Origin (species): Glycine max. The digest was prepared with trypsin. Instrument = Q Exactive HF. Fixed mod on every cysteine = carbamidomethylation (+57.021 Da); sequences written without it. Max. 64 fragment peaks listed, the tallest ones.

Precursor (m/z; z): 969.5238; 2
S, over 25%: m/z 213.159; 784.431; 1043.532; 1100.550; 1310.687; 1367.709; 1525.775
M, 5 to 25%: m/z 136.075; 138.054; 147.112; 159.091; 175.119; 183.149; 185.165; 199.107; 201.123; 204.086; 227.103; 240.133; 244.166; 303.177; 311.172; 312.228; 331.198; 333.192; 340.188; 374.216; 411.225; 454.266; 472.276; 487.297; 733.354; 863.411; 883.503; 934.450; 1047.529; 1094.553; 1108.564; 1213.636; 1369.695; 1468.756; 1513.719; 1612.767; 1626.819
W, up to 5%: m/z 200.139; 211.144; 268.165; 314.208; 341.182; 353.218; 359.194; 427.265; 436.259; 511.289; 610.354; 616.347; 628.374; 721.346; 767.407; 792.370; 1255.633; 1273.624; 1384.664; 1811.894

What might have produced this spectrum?
VLVTGTGPLGCVPAELAQR, probability 0.99

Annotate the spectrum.
175.119 [y1+]; 303.177 [y2+]; 374.216 [y3+]; 487.297 [y4+]; 616.347 [y5+]; 784.431 [y7+]; 883.503 [y8+]; 1043.532 [y9+]; 1100.550 [y10+]; 1213.636 [y11+]; 1310.687 [y12+]; 1367.709 [y13+]; 1468.756 [y14+]; 1525.775 [y15+]; 1626.819 [y16+]; 213.159 [b2+]; 312.228 [b3+]; 767.407 [y7-NH3+]; 610.354 [b7-H2O+]; 185.165 [a2+]; 183.149 [internal PL-CO]; 201.123 [internal VT]; 211.144 [internal PL]; 268.165 [internal GPL]; 314.208 [internal LVT]; 359.194 [internal VTGT]; 411.225 [internal PAEL]
Likely also present: KAQVEEFYVITWDSPK/2 at m/z 970.49, with 147.112 [y1+]; 200.139 [b2+]; 244.166 [y2+]; 331.198 [y3+]; 427.265 [b4+]; 733.354 [y6+]; 1094.553 [b9+]; 1108.564 [y9+]; 1255.633 [y10+]; 1513.719 [y12+]; 1811.894 [y15+]